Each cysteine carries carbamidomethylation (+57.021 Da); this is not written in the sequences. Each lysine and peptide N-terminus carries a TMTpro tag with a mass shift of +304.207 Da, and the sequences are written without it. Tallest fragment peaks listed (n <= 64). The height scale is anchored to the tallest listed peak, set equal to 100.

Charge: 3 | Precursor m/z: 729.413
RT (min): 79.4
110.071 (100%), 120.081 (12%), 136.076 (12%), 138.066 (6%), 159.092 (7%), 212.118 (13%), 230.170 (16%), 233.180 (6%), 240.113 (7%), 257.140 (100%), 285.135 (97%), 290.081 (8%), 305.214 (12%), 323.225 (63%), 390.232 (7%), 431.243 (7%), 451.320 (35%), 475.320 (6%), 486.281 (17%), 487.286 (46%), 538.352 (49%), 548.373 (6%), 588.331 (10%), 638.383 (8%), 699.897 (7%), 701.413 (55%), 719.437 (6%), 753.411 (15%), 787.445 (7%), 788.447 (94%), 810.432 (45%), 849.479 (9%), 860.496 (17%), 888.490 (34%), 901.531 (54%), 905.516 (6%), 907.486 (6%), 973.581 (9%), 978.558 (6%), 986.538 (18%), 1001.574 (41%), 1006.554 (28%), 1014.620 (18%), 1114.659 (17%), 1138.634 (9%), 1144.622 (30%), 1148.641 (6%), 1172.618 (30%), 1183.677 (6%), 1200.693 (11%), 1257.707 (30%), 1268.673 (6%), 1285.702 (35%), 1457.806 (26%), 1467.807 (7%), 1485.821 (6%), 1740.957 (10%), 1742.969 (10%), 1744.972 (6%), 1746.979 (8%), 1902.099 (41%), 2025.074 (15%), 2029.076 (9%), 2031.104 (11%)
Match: HFPSVNWLISYSK (secure, 99%)
Modifications: only the fixed ones | Chemical formula: C92[13C]14H158N20[15N]4O25 | Calculated mass: 2185.2181 Da | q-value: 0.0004 | From protein: V-type proton ATPase catalytic subunit A (Atp6v1a, A0A1W2Q641) | Precursor neutral mass: 2185.217 Da | Residues whose order the peaks leave open: F2-N6
Annotated peaks:
110.071 (100%) (immonium H), 120.081 (12%) (immonium F), 136.076 (12%) (immonium Y), 138.066 (6%) (n/a), 159.092 (7%) (immonium W), 212.118 (13%) (n/a), 230.170 (16%) (n/a), 233.180 (6%) (n/a), 240.113 (7%) (n/a), 257.140 (100%) (n/a), 285.135 (97%) (n/a), 290.081 (8%) (n/a), 305.214 (12%) (tag ion), 323.225 (63%) (n/a), 390.232 (7%) (n/a), 431.243 (7%) (n/a), 451.320 (35%) (y1), 475.320 (6%) (n/a), 486.281 (17%) (n/a), 487.286 (46%) (n/a), 538.352 (49%) (y2), 548.373 (6%) (n/a), 588.331 (10%) (n/a), 638.383 (8%) (n/a), 699.897 (7%) (b9^2), 701.413 (55%) (y3), 719.437 (6%) (n/a), 753.411 (15%) (n/a), 787.445 (7%) (n/a), 788.447 (94%) (y4), 810.432 (45%) (n/a), 849.479 (9%) (n/a), 860.496 (17%) (n/a), 888.490 (34%) (n/a), 901.531 (54%) (y5), 905.516 (6%) (n/a), 907.486 (6%) (n/a), 973.581 (9%) (n/a), 978.558 (6%) (n/a), 986.538 (18%) (b6), 1001.574 (41%) (n/a), 1006.554 (28%) (n/a), 1014.620 (18%) (y6), 1114.659 (17%) (n/a), 1138.634 (9%) (n/a), 1144.622 (30%) (a7), 1148.641 (6%) (n/a), 1172.618 (30%) (b7), 1183.677 (6%) (y7-NH3), 1200.693 (11%) (y7), 1257.707 (30%) (a8), 1268.673 (6%) (b8-NH3), 1285.702 (35%) (b8), 1457.806 (26%) (n/a), 1467.807 (7%) (b10-H2O), 1485.821 (6%) (b10), 1740.957 (10%) (n/a), 1742.969 (10%) (n/a), 1744.972 (6%) (y12), 1746.979 (8%) (n/a), 1902.099 (41%) (n/a), 2025.074 (15%) (n/a), 2029.076 (9%) (n/a), 2031.104 (11%) (n/a)

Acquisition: The sample under study is from Rattus norvegicus. Sample conditions: material: hippocampus; time: young adult (8 weeks old at start); tmt mix: ethanol gavage and water gavage rats; fraction: 1. Cleaved with trypsin. MS used: Q Exactive HF.